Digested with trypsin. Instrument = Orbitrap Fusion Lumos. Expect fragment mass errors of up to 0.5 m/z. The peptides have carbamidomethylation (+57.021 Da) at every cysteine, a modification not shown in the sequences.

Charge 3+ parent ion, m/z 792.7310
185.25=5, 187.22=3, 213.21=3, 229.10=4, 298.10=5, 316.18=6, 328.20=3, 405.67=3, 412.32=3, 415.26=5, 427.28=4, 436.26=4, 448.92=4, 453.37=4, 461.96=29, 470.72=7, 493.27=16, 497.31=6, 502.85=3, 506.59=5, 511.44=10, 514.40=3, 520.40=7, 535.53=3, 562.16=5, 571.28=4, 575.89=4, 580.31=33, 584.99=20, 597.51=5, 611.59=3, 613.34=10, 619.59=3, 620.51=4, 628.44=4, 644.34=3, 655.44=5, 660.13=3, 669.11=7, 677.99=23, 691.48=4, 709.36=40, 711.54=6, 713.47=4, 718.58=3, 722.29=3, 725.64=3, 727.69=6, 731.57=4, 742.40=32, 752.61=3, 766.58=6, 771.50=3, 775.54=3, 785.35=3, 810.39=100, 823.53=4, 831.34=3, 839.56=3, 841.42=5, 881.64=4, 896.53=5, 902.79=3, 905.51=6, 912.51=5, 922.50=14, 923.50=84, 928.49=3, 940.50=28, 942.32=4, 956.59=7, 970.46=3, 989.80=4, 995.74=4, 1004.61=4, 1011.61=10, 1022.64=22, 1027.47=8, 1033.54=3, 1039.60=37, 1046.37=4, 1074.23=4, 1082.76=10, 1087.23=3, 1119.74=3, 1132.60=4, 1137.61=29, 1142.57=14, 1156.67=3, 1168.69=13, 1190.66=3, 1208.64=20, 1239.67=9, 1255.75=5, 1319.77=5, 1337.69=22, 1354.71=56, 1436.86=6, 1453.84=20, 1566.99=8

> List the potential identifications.
1. VLDSRGNPTVEADVLTESGGFGR 99%

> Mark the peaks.
436.26 (y4), 493.27 (y5), 580.31 (y6), 709.36 (y7), 810.39 (y8), 923.50 (y9), 1022.64 (y10), 1137.61 (y11), 1208.64 (y12), 1337.69 (y13), 1082.76 (y21 2+), 213.21 (b2), 328.20 (b3), 415.26 (b4), 571.28 (b5), 628.44 (b6), 742.40 (b7), 839.56 (b8), 940.50 (b9), 1039.60 (b10), 1168.69 (b11), 584.99 (b11 2+), 1239.67 (b12), 620.51 (b12 2+), 1354.71 (b13), 677.99 (b13 2+), 1453.84 (b14), 1566.99 (b15), 905.51 (y9-H2O), 1004.61 (y10-H2O), 1190.66 (y12-H2O), 922.50 (b9-H2O), 511.44 (b10-H2O 2+), 185.25 (a2), 1011.61 (a10)

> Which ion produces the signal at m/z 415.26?
That's b4 at m/z 415.26, in other words the first 4 residues (VLDS), charge 1+.